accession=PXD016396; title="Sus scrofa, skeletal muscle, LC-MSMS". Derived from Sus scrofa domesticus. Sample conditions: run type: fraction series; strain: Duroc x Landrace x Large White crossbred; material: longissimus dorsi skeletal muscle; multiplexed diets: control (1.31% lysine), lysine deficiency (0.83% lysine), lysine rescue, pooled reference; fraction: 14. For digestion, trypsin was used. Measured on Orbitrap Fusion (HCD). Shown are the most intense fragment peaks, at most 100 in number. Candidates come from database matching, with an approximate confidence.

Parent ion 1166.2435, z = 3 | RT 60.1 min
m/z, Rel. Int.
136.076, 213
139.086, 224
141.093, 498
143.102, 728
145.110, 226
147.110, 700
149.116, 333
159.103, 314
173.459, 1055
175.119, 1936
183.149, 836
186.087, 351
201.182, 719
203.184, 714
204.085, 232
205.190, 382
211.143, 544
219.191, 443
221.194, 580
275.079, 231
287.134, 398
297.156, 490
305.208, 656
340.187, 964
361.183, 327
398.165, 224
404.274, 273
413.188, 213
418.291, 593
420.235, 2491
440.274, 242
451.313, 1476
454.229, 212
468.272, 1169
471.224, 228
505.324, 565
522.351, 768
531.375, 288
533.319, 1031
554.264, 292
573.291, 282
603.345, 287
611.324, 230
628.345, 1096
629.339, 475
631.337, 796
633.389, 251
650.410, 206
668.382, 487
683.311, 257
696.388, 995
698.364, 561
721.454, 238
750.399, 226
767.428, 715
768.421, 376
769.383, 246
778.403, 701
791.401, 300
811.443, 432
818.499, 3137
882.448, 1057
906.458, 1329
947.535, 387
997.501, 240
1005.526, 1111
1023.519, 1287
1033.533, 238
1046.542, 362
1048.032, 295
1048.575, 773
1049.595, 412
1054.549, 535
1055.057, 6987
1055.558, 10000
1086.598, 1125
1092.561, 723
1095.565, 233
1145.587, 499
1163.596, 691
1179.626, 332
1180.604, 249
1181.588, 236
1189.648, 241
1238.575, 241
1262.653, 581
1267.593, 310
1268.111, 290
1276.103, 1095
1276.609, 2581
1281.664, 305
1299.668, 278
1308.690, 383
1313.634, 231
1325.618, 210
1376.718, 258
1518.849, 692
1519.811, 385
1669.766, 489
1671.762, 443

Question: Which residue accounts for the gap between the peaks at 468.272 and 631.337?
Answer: Difference 163.065, in line with tyrosine (Y) (residue mass 163.063).

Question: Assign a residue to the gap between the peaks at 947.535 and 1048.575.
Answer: The difference is 101.040, which corresponds to threonine (T), residue mass 101.048.

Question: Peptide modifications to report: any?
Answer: Yes. Modification entry: an iTRAQ 8-plex tag on the N-terminus, carbamidomethylation on C10 and an iTRAQ 8-plex tag on K26.

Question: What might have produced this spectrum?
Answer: [iTRAQ8plex]-YYFQVSAVNC[Carbamidomethyl]AGQGEPIEMTEPAQAK[iTRAQ8plex]
Probability: 0.99

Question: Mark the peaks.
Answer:
mz,ion
136.076,imm(Y)
305.208,whole tag
440.274,a1
451.313,y1
468.272,b1
471.224,int(PIEM)
505.324,y2-17
522.351,y2
603.345,a2
631.337,b2
633.389,y3-17
650.410,y3
721.454,y4
750.399,a3
778.403,b3
818.499,y5
906.458,b4
947.535,y6
1005.526,b5
1048.575,y7
1092.561,b6
1145.587,b7-18
1163.596,b7
1179.626,y8
1262.653,b8
1376.718,b9

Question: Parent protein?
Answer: Titin (A0A480SN35), residues 22013 to 22038 (other genes whose proteins hold it: 18).

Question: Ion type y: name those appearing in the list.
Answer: y1, y2, y3, y4, y5, y6, y7 and y8.

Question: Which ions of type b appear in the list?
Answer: b1, b2, b3, b4, b5, b6, b7, b8 and b9.